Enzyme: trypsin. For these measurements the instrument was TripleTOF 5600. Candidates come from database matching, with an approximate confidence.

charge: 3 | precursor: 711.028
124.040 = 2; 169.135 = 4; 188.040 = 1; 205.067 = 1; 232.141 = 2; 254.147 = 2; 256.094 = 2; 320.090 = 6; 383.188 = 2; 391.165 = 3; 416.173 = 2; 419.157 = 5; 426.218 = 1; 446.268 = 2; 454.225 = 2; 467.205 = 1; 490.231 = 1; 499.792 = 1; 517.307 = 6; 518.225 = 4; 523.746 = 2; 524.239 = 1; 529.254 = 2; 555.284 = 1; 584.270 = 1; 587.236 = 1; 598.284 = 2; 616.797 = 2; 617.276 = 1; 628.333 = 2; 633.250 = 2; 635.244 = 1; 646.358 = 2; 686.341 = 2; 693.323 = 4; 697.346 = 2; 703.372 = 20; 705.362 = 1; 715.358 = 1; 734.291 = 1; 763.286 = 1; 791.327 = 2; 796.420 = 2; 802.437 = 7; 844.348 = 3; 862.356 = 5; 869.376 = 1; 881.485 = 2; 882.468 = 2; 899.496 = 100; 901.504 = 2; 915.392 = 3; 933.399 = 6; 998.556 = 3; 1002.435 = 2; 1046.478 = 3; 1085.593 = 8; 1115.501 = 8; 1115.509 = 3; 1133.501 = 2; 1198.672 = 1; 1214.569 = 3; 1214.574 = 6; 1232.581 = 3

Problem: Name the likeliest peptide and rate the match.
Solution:
* GM(ox)DVVDTGAALSVPVGEATLGR, secure, 99%

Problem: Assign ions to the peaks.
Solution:
- 899.496: y9
- 703.372: y7
- 1115.501: b12-18
- 1085.593: y11
- 802.437: y8
- 933.399: b10
- 1214.574: b13-18
- 517.307: y5
- 320.090: b3
- 419.157: b4
- 862.356: b9
- 518.225: b5
- 915.392: b10-18
- 998.556: y10
- 1046.478: b11
- 391.165: a4
- 844.348: b9-18
- 1232.581: b13
- 881.485: y9-18
- 254.147: int PVG
- 256.094: b3-64
- 446.268: y4
- 1133.501: b12
- 454.225: b5-64
- 791.327: b8
- 646.358: y6
- 232.141: y2
- 882.468: y9-17
- 628.333: y6-18
- 633.250: b6
- 383.188: int PVGE
- 686.341: y7-17
- 705.362: parent-17^3
- 205.067: b2
- 490.231: a5
- 1198.672: y12
- 499.792: y10^2
- 734.291: b7

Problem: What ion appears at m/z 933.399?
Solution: That's b10 at m/z 933.399, in other words the first 10 residues (GMDVVDTGAA), charge 1+.